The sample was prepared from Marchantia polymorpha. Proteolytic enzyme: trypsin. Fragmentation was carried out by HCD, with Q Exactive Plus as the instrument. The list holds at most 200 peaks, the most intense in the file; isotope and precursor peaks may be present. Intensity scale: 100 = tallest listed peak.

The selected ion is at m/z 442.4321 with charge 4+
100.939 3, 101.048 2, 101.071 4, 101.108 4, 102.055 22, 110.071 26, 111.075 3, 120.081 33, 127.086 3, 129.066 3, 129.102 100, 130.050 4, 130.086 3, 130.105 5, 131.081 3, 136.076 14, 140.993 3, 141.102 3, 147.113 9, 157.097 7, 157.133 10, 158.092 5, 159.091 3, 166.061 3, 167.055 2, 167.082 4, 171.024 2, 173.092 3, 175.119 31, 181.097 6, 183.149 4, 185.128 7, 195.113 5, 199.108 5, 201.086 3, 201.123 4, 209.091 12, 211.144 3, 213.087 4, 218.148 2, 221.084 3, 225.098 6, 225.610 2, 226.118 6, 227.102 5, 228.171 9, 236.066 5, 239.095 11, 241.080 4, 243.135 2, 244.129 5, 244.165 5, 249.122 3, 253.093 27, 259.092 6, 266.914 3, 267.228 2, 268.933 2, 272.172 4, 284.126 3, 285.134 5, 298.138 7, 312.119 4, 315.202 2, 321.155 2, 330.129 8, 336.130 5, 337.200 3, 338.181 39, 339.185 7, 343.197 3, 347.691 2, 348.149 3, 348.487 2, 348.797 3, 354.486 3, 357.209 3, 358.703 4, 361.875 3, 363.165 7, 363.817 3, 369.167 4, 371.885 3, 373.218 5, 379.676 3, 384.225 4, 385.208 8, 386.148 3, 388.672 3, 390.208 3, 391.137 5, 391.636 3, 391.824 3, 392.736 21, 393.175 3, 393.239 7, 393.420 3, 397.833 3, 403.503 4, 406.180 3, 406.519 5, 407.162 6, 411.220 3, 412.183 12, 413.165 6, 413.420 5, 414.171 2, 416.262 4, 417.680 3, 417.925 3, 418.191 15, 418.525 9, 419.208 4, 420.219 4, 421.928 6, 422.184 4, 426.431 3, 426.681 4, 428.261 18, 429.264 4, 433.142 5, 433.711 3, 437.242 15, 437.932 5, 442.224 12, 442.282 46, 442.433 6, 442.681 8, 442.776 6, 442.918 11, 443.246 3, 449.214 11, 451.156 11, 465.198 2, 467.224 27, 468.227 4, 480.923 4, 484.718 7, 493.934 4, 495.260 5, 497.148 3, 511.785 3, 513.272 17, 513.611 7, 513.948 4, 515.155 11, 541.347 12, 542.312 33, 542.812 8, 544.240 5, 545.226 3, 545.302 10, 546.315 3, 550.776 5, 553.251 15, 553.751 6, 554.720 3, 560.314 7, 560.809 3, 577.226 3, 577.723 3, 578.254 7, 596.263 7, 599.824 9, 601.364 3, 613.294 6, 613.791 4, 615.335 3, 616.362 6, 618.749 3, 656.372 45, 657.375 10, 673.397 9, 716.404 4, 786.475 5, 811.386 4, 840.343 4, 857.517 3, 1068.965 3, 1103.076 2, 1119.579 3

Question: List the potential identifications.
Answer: DHM[Oxidation]DFHKDEEEYR (0.99)

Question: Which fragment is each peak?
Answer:
K immonium: 101.108
E immonium: 102.055
H immonium: 110.071
H immonium isotope: 111.075
F immonium: 120.081
Y immonium: 136.076
y1-NH3+: 158.092
y1+: 175.119
a2+: 225.098
b2+: 253.093
y2-NH3+: 321.155
b3-CH4SO+: 336.130
y2+: 338.181
y2+ isotope: 339.185
y8+++: 369.167
b6-H2O++: 391.137
b6-H2O++ isotope: 391.636
y9+++: 418.191
y9+++ isotope: 418.525
prec-CH4SO++++: 426.431
prec-CH4SO++++ isotope: 426.681
prec-H2O++++: 437.932
prec++++: 442.433
prec++++ isotope: 442.681
y3-H2O+: 449.214
b4-CH4SO+: 451.156
y3+: 467.224
y3+ isotope: 468.227
y7++: 484.718
b4-H2O+: 497.148
b4+: 515.155
y8-H2O++: 544.240
y8++: 553.251
y8++ isotope: 553.751
b9-H2O++: 577.226
b9-H2O++ isotope: 577.723
y4-H2O+: 578.254
y4+: 596.263
y6+: 840.343
Further peaks fit a co-eluting peptide: KDPEAIKEQIR, charge 3, m/z 442.92; its peaks: b2+ 244.129, y3+ 416.262, y4+ 545.302, y5+ 673.397, y7+ 857.517